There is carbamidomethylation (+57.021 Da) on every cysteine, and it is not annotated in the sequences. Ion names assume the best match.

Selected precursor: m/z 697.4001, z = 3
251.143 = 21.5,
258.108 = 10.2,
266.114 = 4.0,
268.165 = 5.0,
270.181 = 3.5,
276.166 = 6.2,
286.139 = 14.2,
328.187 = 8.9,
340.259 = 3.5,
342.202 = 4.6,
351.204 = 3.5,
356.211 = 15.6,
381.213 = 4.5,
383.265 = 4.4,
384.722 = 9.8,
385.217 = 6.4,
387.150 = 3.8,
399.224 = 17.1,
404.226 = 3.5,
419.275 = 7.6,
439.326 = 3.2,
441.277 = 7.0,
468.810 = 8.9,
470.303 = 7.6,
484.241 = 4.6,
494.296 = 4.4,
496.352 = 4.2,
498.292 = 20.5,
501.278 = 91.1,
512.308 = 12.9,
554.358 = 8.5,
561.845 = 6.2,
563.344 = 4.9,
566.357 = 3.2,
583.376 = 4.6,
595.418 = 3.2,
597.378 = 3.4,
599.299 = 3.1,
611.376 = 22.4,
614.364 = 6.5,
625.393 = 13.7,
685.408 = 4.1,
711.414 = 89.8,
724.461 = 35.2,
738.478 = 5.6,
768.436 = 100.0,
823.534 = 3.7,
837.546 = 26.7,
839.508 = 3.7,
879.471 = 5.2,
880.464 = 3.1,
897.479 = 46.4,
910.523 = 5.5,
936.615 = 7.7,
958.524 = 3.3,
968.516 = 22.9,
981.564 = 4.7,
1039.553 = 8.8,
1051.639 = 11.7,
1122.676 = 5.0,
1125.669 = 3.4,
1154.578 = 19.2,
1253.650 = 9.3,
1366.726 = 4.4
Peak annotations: y2 +TR = 276.166 | y3 +Q = 404.226 | y4 +P = 501.278 | y4++ = 251.143 | y5 +L = 614.364 | y6 +P = 711.414 | y6++ = 356.211 | y7 +G = 768.436 | y7++ = 384.722 | y8 +E = 897.479 | y9 +A = 968.516 | y10 +A = 1039.553 | y11 +D = 1154.578 | y12 +V = 1253.650 | y13 +L = 1366.726 | b3 +LVE = 342.202 | b4 +G = 399.224 | b5 +V = 498.292 | b6 +I = 611.376 | b7 +L = 724.461 | b8 +L = 837.546 | b9 +V = 936.615 | b10 +D = 1051.639 | b11 +A = 1122.676 | y8-H2O = 879.471 | b4-H2O = 381.213 | internal DAA = 258.108 | internal GPL = 268.165 | internal GVI = 270.181 | internal VEG = 286.139 | internal LVD = 328.187 | internal ILL = 340.259 | internal GVIL = 383.265 | internal DAAE = 387.150 | internal VILL = 439.326
Candidates, best first:
#1 LVEGVILLVDAAEGPLPQTR (secure)
PTMs: none | Elemental formula: C94H160N24O29 | Calculated mass: 2089.1783 Da | Mass error: +0.1 ppm | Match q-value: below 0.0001 | Neutral mass: 2089.178 Da | Order taken from the database: L1-E3, T19-R20

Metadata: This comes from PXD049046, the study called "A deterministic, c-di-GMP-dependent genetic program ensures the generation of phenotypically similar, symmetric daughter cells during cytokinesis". The sample was taken from Myxococcus xanthus. Digestion enzyme: trypsin. Acquisition: HCD on Orbitrap Exploris 480.